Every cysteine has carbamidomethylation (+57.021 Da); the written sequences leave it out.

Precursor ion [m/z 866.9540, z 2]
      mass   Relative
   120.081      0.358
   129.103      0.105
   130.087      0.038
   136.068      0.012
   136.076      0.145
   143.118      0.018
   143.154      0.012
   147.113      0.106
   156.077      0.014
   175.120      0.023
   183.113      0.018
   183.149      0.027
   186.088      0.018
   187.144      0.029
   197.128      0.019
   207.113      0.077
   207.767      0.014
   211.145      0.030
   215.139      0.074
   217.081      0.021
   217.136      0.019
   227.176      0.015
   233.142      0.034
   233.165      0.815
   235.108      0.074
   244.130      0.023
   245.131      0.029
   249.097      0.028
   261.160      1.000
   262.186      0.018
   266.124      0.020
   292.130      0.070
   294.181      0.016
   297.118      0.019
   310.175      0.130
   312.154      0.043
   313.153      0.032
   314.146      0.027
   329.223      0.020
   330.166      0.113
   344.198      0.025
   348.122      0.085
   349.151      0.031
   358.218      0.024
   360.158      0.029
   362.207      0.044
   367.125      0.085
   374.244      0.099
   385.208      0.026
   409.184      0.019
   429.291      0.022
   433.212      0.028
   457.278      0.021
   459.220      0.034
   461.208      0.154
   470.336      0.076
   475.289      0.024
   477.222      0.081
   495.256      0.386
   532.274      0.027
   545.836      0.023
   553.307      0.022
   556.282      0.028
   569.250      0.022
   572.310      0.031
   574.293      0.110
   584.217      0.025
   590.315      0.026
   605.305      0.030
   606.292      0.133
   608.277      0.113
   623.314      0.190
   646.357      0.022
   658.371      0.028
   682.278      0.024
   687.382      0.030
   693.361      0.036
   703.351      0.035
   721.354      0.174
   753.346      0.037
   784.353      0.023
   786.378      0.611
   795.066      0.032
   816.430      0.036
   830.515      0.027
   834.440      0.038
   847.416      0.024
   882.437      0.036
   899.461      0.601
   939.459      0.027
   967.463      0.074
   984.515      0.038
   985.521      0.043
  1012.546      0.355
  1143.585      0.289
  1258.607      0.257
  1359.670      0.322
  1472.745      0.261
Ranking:
1. IFLTDMIIYQGQYK (very high, 99%)
Modifications: none; Molecular formula: C82H125N17O22S; Theoretical neutral mass: 1731.8906 Da; Cleavages seen: 11 of 13; Observed mass: 1731.893 Da
Interpreted peaks: 120.08 imm. F; 129.10 y(1)-H2O; 130.09 y(1)-NH3; 136.08 imm. Y; 147.11 y(1); 186.09 int. QG; 187.14 int. LT-CO; 197.13 int. LT-H2O; 215.14 int. LT; 217.08 int. TD; 217.14 int. MI-CO; 227.18 int. II; 233.17 a(2); 245.13 int. MI; 261.16 b(2); 292.13 int. YQ; 310.18 y(2); 312.15 int. LTD-H2O; 314.15 int. QGQ; 330.17 int. LTD; 344.20 int. FLT-H2O; 348.12 int. TDM; 349.15 int. YQG; 358.22 int. MII; 360.16 int. DMI; 362.21 int. FLT; 374.24 b(3); 457.28 b(4)-H2O; 461.21 int. LTDM; 475.29 b(4); 495.26 y(4); 572.31 b(5)-H2O; 590.32 b(5); 606.29 y(5)-NH3; 623.31 y(5); 693.36 a(6); 703.35 b(6)-H2O; 721.35 b(6); 786.38 y(6); 816.43 b(7)-H2O; 834.44 b(7); 882.44 y(7)-NH3; 899.46 y(7); 1012.55 y(8); 1143.59 y(9); 1258.61 y(10); 1359.67 y(11); 1472.75 y(12)

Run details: The sample was sourced from Homo sapiens. Sample details: material: peripheral blood mononuclear cell nuclear extract; treatment: none (nuclear proteome); extract: nuclear extract, FASP digest; method: label-free, SAX fractionation; fraction: SAX pH 4. Proteins were digested with trypsin. Peptide fragmentation: HCD.